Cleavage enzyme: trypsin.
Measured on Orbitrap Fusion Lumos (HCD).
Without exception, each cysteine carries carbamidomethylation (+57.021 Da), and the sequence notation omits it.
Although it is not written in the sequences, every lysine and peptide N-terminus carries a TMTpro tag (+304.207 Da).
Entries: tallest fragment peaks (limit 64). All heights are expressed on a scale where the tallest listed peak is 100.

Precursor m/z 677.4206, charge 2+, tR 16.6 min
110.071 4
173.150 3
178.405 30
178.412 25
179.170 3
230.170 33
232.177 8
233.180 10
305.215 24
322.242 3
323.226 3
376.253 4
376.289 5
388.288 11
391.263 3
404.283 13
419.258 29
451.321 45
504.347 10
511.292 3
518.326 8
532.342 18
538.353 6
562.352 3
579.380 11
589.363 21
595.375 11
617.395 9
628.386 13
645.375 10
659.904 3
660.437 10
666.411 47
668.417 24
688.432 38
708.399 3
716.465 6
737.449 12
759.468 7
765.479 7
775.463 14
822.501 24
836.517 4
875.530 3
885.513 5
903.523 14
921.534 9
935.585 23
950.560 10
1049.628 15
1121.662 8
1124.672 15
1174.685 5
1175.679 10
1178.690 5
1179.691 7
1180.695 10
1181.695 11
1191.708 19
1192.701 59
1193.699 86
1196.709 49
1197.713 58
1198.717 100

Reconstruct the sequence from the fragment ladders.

Precursor m/z 677.4206 at 2+ works out to 1352.827 Da neutral mass.

Starting from water plus a proton (19.018), the y series reads from the C-terminus:
y1 451.321: +432.303 = K(+304.21)
y2 579.380: +128.059 = Q
y3 666.411: +87.031 = S
y4 765.479: +99.068 = V
y5 822.501: +57.022 = G
y6 935.585: +113.084 = L/I
Between the last y ion and the whole peptide (MH+): 418.25 = N with the terminal +304.21

b ions, from the N-terminus, starting at a proton (1.007):
b1 419.258: +418.251 = N with the terminal +304.21
b2 532.342: +113.084 = L/I
b3 589.363: +57.021 = G
b4 688.432: +99.069 = V
b5 775.463: +87.031 = S
b6 903.523: +128.060 = Q
What is left from the last b ion to MH+ less water: 432.30 = K(+304.21)

Record: peptide NLGVSQK, matched; mass 1352.827 Da, calculated. Telling L from I takes more than these masses.

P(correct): 0.99
Fragment assignments:
y1+ 451.321
y2+ 579.380
y3+ 666.411
y4+ 765.479
y5+ 822.501
y6+ 935.585
b1+ 419.258
b2+ 532.342
b3+ 589.363
b4+ 688.432
b5+ 775.463
b6+ 903.523
y2-NH3+ 562.352
b6-H2O+ 885.513
a1+ 391.263
a2+ 504.347
a4+ 660.437
a6+ 875.530
precursor-H2O++ 668.417
intact tag 305.215